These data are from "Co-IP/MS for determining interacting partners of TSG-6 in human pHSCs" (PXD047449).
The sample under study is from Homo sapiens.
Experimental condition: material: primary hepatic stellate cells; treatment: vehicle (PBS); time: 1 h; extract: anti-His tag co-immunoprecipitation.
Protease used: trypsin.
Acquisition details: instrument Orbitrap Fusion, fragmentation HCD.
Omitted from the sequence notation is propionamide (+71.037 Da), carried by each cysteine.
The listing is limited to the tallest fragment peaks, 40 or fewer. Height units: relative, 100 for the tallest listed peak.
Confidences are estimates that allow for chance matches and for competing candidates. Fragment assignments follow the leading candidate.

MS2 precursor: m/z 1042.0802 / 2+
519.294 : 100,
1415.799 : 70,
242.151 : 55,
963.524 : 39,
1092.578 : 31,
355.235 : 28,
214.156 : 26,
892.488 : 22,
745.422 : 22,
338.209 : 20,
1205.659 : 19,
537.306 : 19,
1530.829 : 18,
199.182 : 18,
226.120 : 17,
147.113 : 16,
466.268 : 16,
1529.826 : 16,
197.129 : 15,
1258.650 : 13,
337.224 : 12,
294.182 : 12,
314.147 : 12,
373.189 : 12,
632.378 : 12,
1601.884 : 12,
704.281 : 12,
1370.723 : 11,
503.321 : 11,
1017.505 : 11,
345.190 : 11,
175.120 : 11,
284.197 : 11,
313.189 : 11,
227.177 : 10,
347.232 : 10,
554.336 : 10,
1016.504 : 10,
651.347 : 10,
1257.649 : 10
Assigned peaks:
m/z 147.113: y1
m/z 347.232: y3
m/z 503.321: y4
m/z 745.422: y7
m/z 892.488: y8
m/z 963.524: y9
m/z 1092.578: y10
m/z 1205.659: y11
m/z 1415.799: y13
m/z 1529.826: y14
m/z 242.151: b2
m/z 355.235: b3
m/z 554.336: b5
m/z 337.224: b3-H2O
m/z 338.209: b3-NH3
m/z 466.268: b4-NH3
m/z 537.306: b5-NH3
m/z 651.347: b6-NH3
m/z 214.156: a2
m/z 199.182: int. LL-CO
m/z 227.177: int. LL
m/z 313.189: int. LQA
m/z 314.147: int. QAN
m/z 1530.829: y14 isotope
Match: QLLQANPILEAFGNAK(+27.99)TVK
Match probability: 85%
Lower-ranked matches: none of these (prob. 15%)
Modifications: formylation on K16
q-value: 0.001
Measured neutral mass: 2082.146 Da
Residues whose order the peaks leave open: Q1-L2, Q4-A5, P7-I8, G13-A15, T17-V18